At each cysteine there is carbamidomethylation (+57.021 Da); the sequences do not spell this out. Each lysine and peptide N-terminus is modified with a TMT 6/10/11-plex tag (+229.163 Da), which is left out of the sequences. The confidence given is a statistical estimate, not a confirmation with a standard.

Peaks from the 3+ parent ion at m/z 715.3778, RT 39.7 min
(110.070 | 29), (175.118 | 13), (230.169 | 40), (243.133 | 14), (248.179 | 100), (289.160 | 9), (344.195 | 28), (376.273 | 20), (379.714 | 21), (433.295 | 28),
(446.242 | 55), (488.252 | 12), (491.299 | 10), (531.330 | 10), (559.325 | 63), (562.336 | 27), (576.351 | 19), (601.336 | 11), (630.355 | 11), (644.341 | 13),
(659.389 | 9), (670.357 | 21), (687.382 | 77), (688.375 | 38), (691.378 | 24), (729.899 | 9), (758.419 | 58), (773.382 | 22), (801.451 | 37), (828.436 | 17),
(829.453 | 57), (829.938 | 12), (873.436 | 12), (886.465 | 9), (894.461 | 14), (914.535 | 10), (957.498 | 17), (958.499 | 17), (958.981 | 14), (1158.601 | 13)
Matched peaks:
m/z 175.12: y1
m/z 289.16: y2
m/z 630.36: y5
m/z 873.44: y7
m/z 488.25: b2
m/z 601.34: b3
m/z 801.45: b5
m/z 914.54: b6
m/z 1158.60: b8
m/z 670.36: b4-H2O
m/z 230.17: whole tag
Peptide matches:
1. EEISLLEDLN(deam)QVIENR: very likely
Explained intensity: 19%
Bonds covered: 9 of 15
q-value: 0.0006
Precursor neutral mass: 2143.112 Da
Residues whose order the peaks leave open: E1-E2, S4-L5, E7-D8, N10-Q11, V12-E14

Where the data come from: Digestion was done with trypsin. Fragmented using HCD.